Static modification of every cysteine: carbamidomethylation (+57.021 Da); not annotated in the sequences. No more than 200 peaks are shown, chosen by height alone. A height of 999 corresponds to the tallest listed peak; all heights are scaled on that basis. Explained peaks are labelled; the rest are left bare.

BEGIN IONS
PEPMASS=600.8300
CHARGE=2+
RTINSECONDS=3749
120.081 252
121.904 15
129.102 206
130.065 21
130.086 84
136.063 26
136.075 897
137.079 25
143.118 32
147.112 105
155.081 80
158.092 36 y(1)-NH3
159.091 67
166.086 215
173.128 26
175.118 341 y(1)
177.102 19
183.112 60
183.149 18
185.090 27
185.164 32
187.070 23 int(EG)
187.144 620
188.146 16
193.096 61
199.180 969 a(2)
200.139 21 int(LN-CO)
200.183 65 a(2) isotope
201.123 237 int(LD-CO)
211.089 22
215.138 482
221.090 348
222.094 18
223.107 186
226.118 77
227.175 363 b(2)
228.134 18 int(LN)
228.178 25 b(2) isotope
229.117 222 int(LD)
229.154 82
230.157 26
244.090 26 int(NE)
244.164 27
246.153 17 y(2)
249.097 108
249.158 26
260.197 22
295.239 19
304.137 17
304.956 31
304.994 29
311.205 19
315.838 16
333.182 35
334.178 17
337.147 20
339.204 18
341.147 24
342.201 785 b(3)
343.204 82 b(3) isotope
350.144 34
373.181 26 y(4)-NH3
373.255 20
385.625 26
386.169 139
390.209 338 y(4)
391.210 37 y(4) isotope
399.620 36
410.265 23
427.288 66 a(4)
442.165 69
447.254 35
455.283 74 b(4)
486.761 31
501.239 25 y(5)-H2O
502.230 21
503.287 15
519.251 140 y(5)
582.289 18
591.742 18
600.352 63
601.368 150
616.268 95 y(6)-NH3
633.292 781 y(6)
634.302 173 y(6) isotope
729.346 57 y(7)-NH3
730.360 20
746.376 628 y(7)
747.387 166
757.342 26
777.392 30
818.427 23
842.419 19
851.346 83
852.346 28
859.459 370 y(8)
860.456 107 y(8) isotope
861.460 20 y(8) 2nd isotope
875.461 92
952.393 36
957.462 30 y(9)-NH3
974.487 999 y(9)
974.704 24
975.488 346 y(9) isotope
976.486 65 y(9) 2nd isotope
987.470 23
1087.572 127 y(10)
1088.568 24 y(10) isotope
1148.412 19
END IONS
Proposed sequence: LLDLLNEGSAR, 99%
PTMs: none
Monoisotopic mass: 1199.6510 Da
Precursor error: -4.6 ppm
Intensity explained: 57%
Bond coverage: 9 of 10
Protein: Kinesin-like protein KIF22 (Kif22, Q3V300)
Species: Mus musculus
Residues the ladder does not order: G8-S9

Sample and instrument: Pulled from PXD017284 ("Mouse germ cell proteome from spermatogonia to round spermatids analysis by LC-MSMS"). Taxon: Mus musculus. Conditions of this sample: material: male germ cells; fraction: fraction 3. Proteins were digested with trypsin. The instrument in this experiment was Q Exactive HF; ions were fragmented by HCD.